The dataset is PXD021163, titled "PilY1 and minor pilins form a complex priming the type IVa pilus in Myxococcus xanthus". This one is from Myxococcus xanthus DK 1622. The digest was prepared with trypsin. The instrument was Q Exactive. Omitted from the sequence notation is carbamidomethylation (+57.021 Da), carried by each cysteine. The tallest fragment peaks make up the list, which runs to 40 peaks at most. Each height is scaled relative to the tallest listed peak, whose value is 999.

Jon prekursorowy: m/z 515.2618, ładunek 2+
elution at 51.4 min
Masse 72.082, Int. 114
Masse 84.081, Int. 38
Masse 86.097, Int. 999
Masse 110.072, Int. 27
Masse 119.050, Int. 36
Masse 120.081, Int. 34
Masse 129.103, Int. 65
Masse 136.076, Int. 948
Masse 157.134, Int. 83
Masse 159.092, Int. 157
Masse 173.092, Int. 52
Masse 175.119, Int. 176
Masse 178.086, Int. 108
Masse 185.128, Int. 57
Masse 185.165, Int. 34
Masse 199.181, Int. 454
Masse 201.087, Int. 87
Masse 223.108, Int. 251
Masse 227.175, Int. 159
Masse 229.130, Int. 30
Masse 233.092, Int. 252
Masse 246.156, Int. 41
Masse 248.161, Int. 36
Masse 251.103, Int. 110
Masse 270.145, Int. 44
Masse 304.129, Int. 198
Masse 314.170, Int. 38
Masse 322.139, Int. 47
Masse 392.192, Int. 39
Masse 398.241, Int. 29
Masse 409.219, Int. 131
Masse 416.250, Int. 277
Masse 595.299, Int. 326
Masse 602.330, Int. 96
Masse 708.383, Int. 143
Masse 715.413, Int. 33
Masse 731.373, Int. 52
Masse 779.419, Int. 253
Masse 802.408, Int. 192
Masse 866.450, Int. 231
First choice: YSALWYAR 0.99
Modifications: none | Precursor error: +1.0 ppm | Explained intensity: 69% | Bonds covered: 7 of 7 | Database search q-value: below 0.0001 | Source protein: Acyl-CoA dehydrogenase (MXAN_4671, Q1D3D6) | Residues the ladder does not order: none
Fragment ions:
imm(L/I)	86.097
imm(Y)	136.076
internal AL-CO	157.134
imm(W)	159.092
y1	175.119
internal AL	185.128
a2	223.108
y2-NH3	229.130
b2-H2O	233.092
y2	246.156
b2	251.103
b3-H2O	304.129
b3	322.139
y3-NH3	392.192
y3	409.219
y4	595.299
y5	708.383
y6	779.419
y7	866.450
Likely also present: LLAEWPATK/2 at m/z 514.79, with b2 227.175, y2 248.161, y4 416.250, y5 602.330, y6 731.373, y7 802.408